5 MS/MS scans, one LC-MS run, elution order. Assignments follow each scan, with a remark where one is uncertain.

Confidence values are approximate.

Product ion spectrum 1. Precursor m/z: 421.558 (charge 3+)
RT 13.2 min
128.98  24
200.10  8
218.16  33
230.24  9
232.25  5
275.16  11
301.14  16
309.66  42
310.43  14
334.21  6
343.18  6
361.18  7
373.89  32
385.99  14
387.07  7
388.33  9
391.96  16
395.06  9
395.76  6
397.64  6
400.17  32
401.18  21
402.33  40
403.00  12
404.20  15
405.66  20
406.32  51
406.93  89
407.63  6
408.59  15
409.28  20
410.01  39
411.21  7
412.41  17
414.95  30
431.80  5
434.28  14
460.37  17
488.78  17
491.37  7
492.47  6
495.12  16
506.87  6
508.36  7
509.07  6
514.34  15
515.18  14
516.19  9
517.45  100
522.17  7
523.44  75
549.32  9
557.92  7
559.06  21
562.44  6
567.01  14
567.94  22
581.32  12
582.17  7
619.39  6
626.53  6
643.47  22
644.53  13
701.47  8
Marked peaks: no ion series assigned
Peptide matches: no peptide assigned

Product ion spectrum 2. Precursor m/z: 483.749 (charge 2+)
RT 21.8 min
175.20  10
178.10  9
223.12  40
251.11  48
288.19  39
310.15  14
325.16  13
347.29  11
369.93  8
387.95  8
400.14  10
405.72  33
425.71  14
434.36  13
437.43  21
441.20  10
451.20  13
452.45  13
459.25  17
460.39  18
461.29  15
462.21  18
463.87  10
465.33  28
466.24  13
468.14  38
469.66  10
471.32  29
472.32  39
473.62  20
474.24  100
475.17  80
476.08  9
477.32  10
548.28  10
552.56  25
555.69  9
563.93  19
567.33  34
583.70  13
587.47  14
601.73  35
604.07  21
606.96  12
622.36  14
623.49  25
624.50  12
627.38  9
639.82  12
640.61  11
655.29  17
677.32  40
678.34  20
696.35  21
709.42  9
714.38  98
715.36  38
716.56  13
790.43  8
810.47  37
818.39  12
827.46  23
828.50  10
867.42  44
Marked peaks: no ion series assigned
Peptide matches: no reliable match

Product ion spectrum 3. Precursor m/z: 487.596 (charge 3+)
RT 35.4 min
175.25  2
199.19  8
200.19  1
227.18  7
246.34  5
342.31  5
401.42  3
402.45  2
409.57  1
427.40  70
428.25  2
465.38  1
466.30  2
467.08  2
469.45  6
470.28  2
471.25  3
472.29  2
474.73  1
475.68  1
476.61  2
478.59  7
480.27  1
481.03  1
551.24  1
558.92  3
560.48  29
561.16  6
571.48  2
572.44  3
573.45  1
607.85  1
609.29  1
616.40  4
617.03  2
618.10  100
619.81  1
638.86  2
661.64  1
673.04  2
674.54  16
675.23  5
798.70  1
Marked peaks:
  618.10 y11²⁺
  560.48 y10²⁺
  674.54 y12²⁺
  199.19 a2
  227.18 b2
  561.16 y5
  342.31 b3
  401.42 b7²⁺
Peptide matches:
  ILDPAYQVDK(+57.02)GGK (confidence 0.50)
  ILDPAYQVDKGGK(+57.02) (confidence 0.15)
  ILDPAYQVD(+57.02)KGGK (confidence 0.05)
  another sequence or form (confidence 0.30)
Too few site-determining ions to place the modification firmly.

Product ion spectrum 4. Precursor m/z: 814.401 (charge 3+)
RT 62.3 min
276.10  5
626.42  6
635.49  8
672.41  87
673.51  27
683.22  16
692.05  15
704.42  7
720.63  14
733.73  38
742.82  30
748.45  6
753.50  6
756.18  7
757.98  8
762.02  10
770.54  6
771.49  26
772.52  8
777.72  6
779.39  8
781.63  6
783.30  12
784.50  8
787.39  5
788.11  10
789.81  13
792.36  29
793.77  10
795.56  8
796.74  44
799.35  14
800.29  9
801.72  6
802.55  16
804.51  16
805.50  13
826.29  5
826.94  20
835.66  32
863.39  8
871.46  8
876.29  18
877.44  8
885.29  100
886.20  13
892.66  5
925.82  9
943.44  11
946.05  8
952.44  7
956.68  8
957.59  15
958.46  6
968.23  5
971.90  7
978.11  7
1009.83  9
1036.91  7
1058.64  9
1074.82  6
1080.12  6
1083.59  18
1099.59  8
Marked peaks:
  885.29 b14²⁺
  672.41 y6
  733.73 b12-H2O²⁺
  835.66 b13²⁺
  742.82 b12²⁺
  673.51 y6 M+1
  771.49 y7
  957.59 y8
  692.05 b11²⁺
  1058.64 y9
  772.52 y7 M+1
  635.49 b10²⁺
  958.46 y8 M+1
  753.50 y7-H2O
  276.10 y2
Peptide matches:
  C(+57.02)LNVHRDC(+57.02)LTLTWVPPSDTR with an M+1 precursor (confidence 0.80)
  C(+57.02)LN(+0.98)VHRDC(+57.02)LTLTWVPPSDTR (confidence 0.10)
Deamidation and a 13C precursor both add about 1 Da.

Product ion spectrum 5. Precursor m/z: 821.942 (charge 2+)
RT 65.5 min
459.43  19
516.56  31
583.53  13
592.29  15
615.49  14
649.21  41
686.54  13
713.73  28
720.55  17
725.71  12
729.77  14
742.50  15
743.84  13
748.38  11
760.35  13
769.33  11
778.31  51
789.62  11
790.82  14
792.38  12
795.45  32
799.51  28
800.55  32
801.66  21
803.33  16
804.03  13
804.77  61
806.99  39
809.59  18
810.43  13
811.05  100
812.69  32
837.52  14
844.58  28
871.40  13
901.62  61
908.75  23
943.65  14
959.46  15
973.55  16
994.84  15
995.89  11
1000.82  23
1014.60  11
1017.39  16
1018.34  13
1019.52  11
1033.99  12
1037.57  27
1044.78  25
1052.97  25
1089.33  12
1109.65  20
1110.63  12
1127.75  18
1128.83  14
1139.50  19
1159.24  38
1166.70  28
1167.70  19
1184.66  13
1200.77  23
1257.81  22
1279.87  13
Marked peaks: no ion series assigned
Peptide matches: unknown

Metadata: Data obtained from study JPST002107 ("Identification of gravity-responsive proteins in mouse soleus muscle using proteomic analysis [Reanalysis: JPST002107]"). The sample was prepared from Mus musculus. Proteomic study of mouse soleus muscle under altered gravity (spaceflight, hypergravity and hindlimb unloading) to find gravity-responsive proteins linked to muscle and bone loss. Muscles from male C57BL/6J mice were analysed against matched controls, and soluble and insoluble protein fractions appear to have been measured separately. The enzyme used for digestion was trypsin. The instrument in this experiment was LTQ Orbitrap Elite; ions were fragmented by CID. Fragments were measured at unit resolution, so match them within 0.5 m/z.